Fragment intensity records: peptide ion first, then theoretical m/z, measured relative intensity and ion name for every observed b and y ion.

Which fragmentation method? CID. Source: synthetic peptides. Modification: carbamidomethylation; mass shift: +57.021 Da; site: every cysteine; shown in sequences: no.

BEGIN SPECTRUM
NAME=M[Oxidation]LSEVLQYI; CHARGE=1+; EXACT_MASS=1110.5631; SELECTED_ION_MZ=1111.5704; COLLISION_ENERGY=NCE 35
M/Z | RelativeIntensity | annotation
348.159 | 10 | b3
423.224 | 30 | y3
477.201 | 50 | b4
536.308 | 20 | y4
576.270 | 160 | b5
689.354 | 150 | b6
764.419 | 70 | y6
817.412 | 330 | b7
851.451 | 60 | y7
980.476 | 999 | b8
END SPECTRUM

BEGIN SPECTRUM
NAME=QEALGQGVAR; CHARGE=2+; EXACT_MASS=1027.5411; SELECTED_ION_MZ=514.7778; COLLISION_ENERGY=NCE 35
M/Z | RelativeIntensity | annotation
175.119 | 40 | y1
246.156 | 260 | y2
258.108 | 90 | b2
329.146 | 70 | b3
345.224 | 50 | y3
350.709 | 70 | y7 2+
386.227 | 110 | y8 2+
402.246 | 529 | y4
442.230 | 100 | b4
450.749 | 10 | y9 2+
499.251 | 40 | b5
530.305 | 120 | y5
587.326 | 999 | y6
627.310 | 20 | b6
700.410 | 170 | y7
771.447 | 230 | y8
783.400 | 20 | b8
854.437 | 10 | b9
END SPECTRUM

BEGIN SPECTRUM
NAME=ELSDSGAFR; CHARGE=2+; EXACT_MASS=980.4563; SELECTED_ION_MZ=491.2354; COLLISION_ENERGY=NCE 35
M/Z | RelativeIntensity | annotation
175.119 | 263 | y1
225.627 | 131 | y4 2+
243.134 | 131 | b2
322.187 | 907 | y2
330.166 | 26 | b3
370.172 | 355 | y7 2+
393.224 | 263 | y3
426.714 | 381 | y8 2+
445.193 | 26 | b4
450.246 | 999 | y4
532.225 | 39 | b5
537.278 | 657 | y5
652.305 | 289 | y6
660.284 | 13 | b7
739.337 | 526 | y7
807.352 | 26 | b8
END SPECTRUM

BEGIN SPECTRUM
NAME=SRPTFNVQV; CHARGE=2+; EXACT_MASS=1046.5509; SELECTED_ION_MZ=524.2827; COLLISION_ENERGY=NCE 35
M/Z | RelativeIntensity | annotation
244.140 | 130 | b2
246.145 | 210 | y2
295.158 | 70 | b5 2+
345.213 | 30 | y3
352.180 | 30 | b6 2+
401.714 | 470 | b7 2+
442.241 | 40 | b4
459.256 | 40 | y4
465.743 | 999 | b8 2+
589.309 | 80 | b5
606.325 | 10 | y5
703.352 | 160 | b6
802.421 | 430 | b7
804.425 | 200 | y7
930.479 | 70 | b8
END SPECTRUM

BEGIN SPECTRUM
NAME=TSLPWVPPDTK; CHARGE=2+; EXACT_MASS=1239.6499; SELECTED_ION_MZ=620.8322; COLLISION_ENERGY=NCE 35
M/Z | RelativeIntensity | annotation
248.160 | 40 | y2
302.171 | 20 | b3
460.240 | 10 | y4
470.250 | 999 | y8 2+
526.792 | 290 | y9 2+
557.293 | 689 | y5
585.303 | 30 | b5
656.361 | 90 | y6
684.372 | 360 | b6
842.441 | 50 | y7
939.493 | 410 | y8
993.504 | 30 | b9
1052.578 | 20 | y9
1094.552 | 10 | b10
END SPECTRUM

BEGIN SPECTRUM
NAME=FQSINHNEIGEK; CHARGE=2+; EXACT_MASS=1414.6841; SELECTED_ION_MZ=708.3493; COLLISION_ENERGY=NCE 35
M/Z | RelativeIntensity | annotation
276.134 | 301 | b2
333.177 | 265 | y3
345.177 | 193 | y6 2+
363.166 | 96 | b3
364.180 | 24 | b6 2+
446.261 | 349 | y4
470.728 | 84 | y8 2+
476.250 | 24 | b4
527.270 | 36 | y9 2+
570.775 | 999 | b10 2+
575.304 | 72 | y5
590.293 | 24 | b5
634.815 | 132 | y11 2+
689.346 | 313 | y6
727.352 | 144 | b6
826.405 | 337 | y7
841.395 | 60 | b7
940.448 | 782 | y8
970.438 | 361 | b8
1053.532 | 229 | y9
1083.522 | 421 | b9
1140.543 | 951 | b10
1269.586 | 253 | b11
END SPECTRUM

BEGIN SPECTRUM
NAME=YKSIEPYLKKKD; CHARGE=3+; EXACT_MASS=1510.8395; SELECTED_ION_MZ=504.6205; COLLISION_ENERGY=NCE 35
M/Z | RelativeIntensity | annotation
262.140 | 20 | y2
292.166 | 90 | b2
316.211 | 10 | y5 2+
379.198 | 60 | b3
390.235 | 20 | y3
397.742 | 10 | y6 2+
441.224 | 20 | b7 2+
446.269 | 150 | y7 2+
492.282 | 40 | b4
510.790 | 20 | y8 2+
518.330 | 20 | y4
567.332 | 90 | y9 2+
610.848 | 999 | y10 2+
621.324 | 60 | b5
625.861 | 40 | b10 2+
631.414 | 40 | y5
674.895 | 70 | y11 2+
689.908 | 80 | b11 2+
881.440 | 10 | b7
891.530 | 40 | y7
END SPECTRUM

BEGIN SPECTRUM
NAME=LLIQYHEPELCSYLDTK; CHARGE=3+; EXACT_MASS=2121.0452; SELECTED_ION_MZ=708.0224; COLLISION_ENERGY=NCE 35
M/Z | RelativeIntensity | annotation
227.175 | 60 | b2
248.160 | 40 | y2
340.259 | 20 | b3
363.187 | 20 | y3
443.702 | 30 | y7 2+
449.245 | 10 | b7 2+
468.318 | 20 | b4
476.271 | 30 | y4
500.244 | 40 | y8 2+
562.293 | 80 | b9 2+
613.292 | 70 | y10 2+
618.835 | 80 | b10 2+
639.335 | 40 | y5
677.813 | 10 | y11 2+
698.850 | 60 | b11 2+
726.367 | 90 | y6
746.343 | 50 | y12 2+
768.440 | 20 | b6
823.898 | 30 | b13 2+
827.875 | 170 | y13 2+
880.440 | 30 | b14 2+
886.398 | 110 | y7
891.904 | 250 | y14 2+
897.483 | 40 | b7
937.953 | 80 | b15 2+
948.446 | 999 | y15 2+
988.477 | 10 | b16 2+
999.482 | 30 | y8
1004.988 | 80 | y16 2+
1123.578 | 40 | b9
1225.577 | 20 | y10
1236.662 | 20 | b10
END SPECTRUM

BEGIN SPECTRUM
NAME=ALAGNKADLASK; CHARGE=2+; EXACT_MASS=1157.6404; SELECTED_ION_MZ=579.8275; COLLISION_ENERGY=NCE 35
M/Z | RelativeIntensity | annotation
185.128 | 50 | b2
234.145 | 100 | y2
256.166 | 20 | b3
305.182 | 70 | y3
371.198 | 30 | b8 2+
418.266 | 470 | y4
423.738 | 30 | y8 2+
427.230 | 30 | b5
427.740 | 20 | b9 2+
452.248 | 160 | y9 2+
463.259 | 30 | b10 2+
487.767 | 999 | y10 2+
506.775 | 10 | b11 2+
533.293 | 60 | y5
544.309 | 180 | y11 2+
555.325 | 30 | b6
604.330 | 200 | y6
626.362 | 30 | b7
732.425 | 90 | y7
741.389 | 460 | b8
846.468 | 80 | y8
854.473 | 70 | b9
903.489 | 170 | y9
925.510 | 170 | b10
974.527 | 310 | y10
1012.542 | 70 | b11
END SPECTRUM